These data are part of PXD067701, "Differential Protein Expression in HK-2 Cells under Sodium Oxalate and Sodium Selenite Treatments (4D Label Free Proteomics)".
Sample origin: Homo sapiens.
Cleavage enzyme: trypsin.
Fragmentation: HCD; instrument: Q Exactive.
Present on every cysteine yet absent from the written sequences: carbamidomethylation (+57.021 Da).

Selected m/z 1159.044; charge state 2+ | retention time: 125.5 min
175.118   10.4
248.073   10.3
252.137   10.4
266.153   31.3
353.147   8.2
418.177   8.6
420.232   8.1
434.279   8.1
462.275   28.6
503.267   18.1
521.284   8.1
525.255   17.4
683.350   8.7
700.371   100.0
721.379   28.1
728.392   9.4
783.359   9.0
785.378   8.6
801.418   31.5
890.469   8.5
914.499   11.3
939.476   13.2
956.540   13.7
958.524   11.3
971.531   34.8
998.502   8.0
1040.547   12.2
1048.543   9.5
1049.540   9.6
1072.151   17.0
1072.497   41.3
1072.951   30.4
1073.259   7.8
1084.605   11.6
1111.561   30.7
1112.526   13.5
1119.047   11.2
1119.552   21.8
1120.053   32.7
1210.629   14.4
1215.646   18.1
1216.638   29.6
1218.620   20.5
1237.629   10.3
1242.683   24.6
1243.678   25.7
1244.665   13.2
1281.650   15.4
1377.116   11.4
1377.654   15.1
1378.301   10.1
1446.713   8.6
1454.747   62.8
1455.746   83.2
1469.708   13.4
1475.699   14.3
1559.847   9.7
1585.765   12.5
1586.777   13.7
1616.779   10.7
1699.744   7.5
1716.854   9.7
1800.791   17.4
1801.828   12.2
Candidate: SCLGVTDDGMAVATGSWDSFLK
Assignment confidence: 90%
Elemental formula: C99H153N25O35S2
Calculated mass: 2316.0402 Da
Bond coverage: 8 of 21
Peptide ends: one end was not made by the enzyme
Order not shown by the fragments: S1-C2, L3-G4, G9-M10, A13-K22
Assignments:
248.073 b2
418.177 b4
1111.561 y10
1210.629 y11
1281.650 y12
1469.708 y14
1699.744 y16
1800.791 y17